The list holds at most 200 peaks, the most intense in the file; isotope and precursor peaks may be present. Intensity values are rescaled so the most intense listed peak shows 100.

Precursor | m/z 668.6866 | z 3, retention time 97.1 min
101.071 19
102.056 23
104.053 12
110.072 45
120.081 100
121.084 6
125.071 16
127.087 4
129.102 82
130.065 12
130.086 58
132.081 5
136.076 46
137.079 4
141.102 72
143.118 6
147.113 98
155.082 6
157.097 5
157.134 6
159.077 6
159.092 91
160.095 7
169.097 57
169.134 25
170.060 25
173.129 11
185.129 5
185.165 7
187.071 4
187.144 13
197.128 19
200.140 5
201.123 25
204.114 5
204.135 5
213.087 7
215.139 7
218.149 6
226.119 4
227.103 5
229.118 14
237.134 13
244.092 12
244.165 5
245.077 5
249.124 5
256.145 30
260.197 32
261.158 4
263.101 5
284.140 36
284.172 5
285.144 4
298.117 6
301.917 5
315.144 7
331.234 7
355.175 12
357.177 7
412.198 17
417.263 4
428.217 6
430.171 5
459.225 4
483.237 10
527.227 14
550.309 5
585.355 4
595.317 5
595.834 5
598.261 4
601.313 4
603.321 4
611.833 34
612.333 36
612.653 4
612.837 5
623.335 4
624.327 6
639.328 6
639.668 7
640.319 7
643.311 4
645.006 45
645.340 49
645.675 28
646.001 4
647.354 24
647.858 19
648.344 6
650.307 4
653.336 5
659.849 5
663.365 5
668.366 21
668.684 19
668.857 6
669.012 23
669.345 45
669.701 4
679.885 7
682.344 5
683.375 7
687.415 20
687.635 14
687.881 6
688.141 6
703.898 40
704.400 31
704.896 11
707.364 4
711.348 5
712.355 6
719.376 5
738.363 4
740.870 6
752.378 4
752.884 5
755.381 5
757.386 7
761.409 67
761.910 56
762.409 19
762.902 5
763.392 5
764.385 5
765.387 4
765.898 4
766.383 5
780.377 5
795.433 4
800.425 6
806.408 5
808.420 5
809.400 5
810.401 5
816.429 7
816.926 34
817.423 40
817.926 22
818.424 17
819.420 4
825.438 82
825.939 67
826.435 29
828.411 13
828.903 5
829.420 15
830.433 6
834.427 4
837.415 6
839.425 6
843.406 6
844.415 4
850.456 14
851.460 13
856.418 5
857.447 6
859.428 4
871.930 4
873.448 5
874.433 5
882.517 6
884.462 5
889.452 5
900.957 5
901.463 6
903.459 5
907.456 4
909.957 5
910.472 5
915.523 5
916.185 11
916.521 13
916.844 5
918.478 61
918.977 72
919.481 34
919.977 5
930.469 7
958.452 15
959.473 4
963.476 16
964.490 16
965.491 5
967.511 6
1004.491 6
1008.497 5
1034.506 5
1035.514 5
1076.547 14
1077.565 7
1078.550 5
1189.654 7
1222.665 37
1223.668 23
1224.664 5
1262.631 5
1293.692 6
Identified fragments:
* 147.113 = y1 +K
* 260.197 = y2 +L
* 331.234 = y3 +A
* 882.517 = y7
* 1222.665 = y10 +PQD
* 611.833 = y10^2
* 1293.692 = y11 +A
* 647.354 = y11^2
* 703.898 = y12^2 +L
* 761.409 = y13^2 +D
* 825.438 = y14^2 +Q
* 918.478 = y15^2 +W
* 612.653 = y15^3
* 645.006 = y16^3 +P
* 169.097 = b2 +AP
* 355.175 = b3 +W
* 483.237 = b4 +Q
* 598.261 = b5 +D
* 711.348 = b6 +L
* 837.415 = b14^2
* 129.102 = y1-H2O
* 130.086 = y1-NH3
* 603.321 = y10-NH3^2
* 752.884 = y13-NH3^2
* 816.429 = y14-H2O^2
* 816.926 = y14-NH3^2
* 909.957 = y15-NH3^2
* 764.385 = b7-H2O
* 828.411 = b14-H2O^2
* 141.102 = a2
* 668.684 = p^3
* 157.134 = int LA-CO
* 185.129 = int LA
* 201.123 = int DL-CO
* 226.119 = int PQ
* 229.118 = int DL
* 244.092 = int QD
* 249.124 = int FT
* 256.145 = int PW-CO
* 284.140 = int PW
* 315.144 = int WQ
* 357.177 = int QDL
* 412.198 = int PWQ
* 428.217 = int QDLA
* 430.171 = int WQD
* 527.227 = int PWQD
* 101.071 = imm(Q)
* 120.081 = imm(F)
* 159.092 = imm(W)
* 121.084 = imm(F) M+1
* 160.095 = imm(W) M+1
* 285.144 = int PW M+1
* 612.333 = y10^2 M+1
* 612.837 = y10^2 M+2
* 645.340 = y16^3 M+1
* 645.675 = y16^3 M+2
* 647.858 = y11^2 M+1
* 669.012 = p^3 M+1
* 669.345 = p^3 M+2
* 704.400 = y12^2 M+1
* 704.896 = y12^2 M+2
* 761.910 = y13^2 M+1
* 762.409 = y13^2 M+2
* 765.387 = b7-H2O M+1
* 817.423 = y14-NH3^2 M+1
* 817.926 = y14-NH3^2 M+2
* 818.424 = y14-NH3^2 M+3
* 825.939 = y14^2 M+1
* 826.435 = y14^2 M+2
* 918.977 = y15^2 M+1
* 919.481 = y15^2 M+2
* 919.977 = y15^2 M+3
* 1223.668 = y10 M+1
* 1224.664 = y10 M+2
Ranked matches:
1. APWQDLAPQDRFFTALK - 99%
PTMs: none | Formula: C94H138N24O25 | Calculated monoisotopic mass: 2003.0265 Da | Mass error: +5.7 ppm | Bond coverage: 11 of 16 | From protein: Uncharacterized protein C15orf61 homolog (Q0VG49) | Taxon: Mus musculus | Precursor neutral mass: 2003.038 Da

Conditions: Sample from Mus musculus. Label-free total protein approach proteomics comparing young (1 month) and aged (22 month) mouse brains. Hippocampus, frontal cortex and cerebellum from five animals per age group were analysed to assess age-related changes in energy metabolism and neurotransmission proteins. Sample conditions: strain: C57BL/10J; extract: SDS lysate, MED FASP LysC and trypsin digest. Enzymatic digestion was performed using trypsin. Peptides were fragmented with HCD and the spectra were recorded on Q Exactive HF.